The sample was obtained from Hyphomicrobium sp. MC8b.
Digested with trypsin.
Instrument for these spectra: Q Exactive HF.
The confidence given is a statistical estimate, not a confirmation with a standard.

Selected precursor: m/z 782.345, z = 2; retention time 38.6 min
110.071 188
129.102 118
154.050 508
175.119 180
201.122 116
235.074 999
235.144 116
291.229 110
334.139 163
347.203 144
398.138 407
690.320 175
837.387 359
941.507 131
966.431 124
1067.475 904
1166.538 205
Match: SM[Oxidation]YVTEFNNDTAR 0.99
Modified residues: oxidation on M2; Elemental formula: C65H98N18O25S; Calculated monoisotopic mass: 1562.6671 Da; Cleavages seen: 8 of 12; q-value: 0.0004; Measured neutral mass: 1562.675 Da; Stretches of unproven order: S1-M2, N8-D10, T11-A12
Peak assignments:
| m/z | ion |
|---|---|
| 235.074 | b2 |
| 1067.475 | y9 |
| 398.138 | b3 |
| 837.387 | y7 |
| 1166.538 | y10 |
| 175.119 | y1 |
| 690.320 | y6 |
| 334.139 | b3-CH4SO |
| 347.203 | y3 |
| 966.431 | y8 |
| 201.122 | int(VT) |